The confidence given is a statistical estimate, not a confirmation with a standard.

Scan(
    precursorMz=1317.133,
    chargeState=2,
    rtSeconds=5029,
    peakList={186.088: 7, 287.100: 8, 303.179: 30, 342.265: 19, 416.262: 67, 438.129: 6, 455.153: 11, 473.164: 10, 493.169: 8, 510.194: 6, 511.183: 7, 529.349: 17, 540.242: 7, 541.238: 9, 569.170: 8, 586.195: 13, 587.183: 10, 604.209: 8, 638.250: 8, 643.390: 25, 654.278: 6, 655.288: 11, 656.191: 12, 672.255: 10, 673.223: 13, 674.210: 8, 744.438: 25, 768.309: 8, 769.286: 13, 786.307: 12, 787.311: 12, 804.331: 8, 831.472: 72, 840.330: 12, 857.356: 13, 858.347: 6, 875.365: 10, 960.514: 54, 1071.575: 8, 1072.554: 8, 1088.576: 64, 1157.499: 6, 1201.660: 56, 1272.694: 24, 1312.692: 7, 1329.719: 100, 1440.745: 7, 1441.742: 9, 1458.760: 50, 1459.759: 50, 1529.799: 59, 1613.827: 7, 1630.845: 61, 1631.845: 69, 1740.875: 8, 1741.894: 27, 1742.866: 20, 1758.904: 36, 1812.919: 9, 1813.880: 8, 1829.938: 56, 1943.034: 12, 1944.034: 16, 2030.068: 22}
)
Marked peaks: 186.088 = b2+, 303.179 = y2+, 416.262 = y3+, 455.153 = b5-H2O+, 473.164 = b5+, 529.349 = y4+, 586.195 = b6-H2O+, 587.183 = b6-NH3+, 604.209 = b6+, 643.390 = y5+, 673.223 = b7-H2O+, 674.210 = b7-NH3+, 744.438 = y6+, 786.307 = b8-H2O+, 787.311 = b8-H2O+ M+1, 804.331 = b8+, 831.472 = y7+, 857.356 = b9-H2O+, 875.365 = b9+, 960.514 = y8+, 1088.576 = y9+, 1157.499 = b12-H2O+, 1201.660 = y10+, 1272.694 = y11+, 1312.692 = y12-NH3+, 1329.719 = y12+, 1440.745 = y13-H2O+, 1441.742 = y13-NH3+, 1458.760 = y13+, 1459.759 = y13+ M+1, 1529.799 = y14+, 1613.827 = y15-NH3+, 1630.845 = y15+, 1631.845 = y15+ M+1, 1741.894 = y16-NH3+, 1758.904 = y16+, 1812.919 = y17-NH3+, 1829.938 = y17+, 1943.034 = y18+, 1944.034 = y18+ M+1, 2030.068 = y19+
Assignment: NAN(+0.98)DGMSLAQTAEGALQESTNILQR (0.55) or N(+0.98)ANDGMSLAQTAEGALQESTNILQR (0.40)
The site of the modification is ambiguous.
From protein: Flagellin (fliC, Q884Y7)
Position in protein: 67-91

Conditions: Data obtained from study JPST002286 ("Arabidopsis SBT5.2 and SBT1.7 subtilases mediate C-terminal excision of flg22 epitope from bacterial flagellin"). Proteins were cut into peptides with trypsin. Recorded with HCD fragmentation (instrument: Q Exactive).